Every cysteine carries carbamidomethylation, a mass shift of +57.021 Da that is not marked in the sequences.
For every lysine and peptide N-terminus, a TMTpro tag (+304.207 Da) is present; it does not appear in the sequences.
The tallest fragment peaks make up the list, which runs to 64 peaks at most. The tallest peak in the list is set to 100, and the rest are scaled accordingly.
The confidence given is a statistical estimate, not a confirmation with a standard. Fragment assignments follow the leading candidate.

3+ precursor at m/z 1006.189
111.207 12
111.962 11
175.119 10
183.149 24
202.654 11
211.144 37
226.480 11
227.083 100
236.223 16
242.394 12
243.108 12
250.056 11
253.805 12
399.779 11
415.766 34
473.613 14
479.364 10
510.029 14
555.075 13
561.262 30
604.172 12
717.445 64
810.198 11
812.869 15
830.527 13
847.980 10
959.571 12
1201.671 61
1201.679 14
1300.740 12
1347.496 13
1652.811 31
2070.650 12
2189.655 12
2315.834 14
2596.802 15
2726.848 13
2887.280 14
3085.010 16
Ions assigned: y1 (175.119) | y5 (561.262) | b4 (717.445) | b5 (830.527) | b6 (959.571) | b9 (1201.679) | b10 (1300.740) | y16-CH4SO (1652.811) | int ANG (243.108)
Peptide call: LALDLEANGVPIIGTSPDM(ox)IDAAEDR
Estimated confidence: 90%
PTMs: oxidation on M19 | Monoisotopic mass: 3015.5395 Da | Explained intensity: 26% | Backbone bonds with an ion: 7 of 25

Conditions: Protease: trypsin. MS used: Orbitrap Exploris 480. Processing: isotope clusters collapsed and converted to charge 1; other peaks left as measured.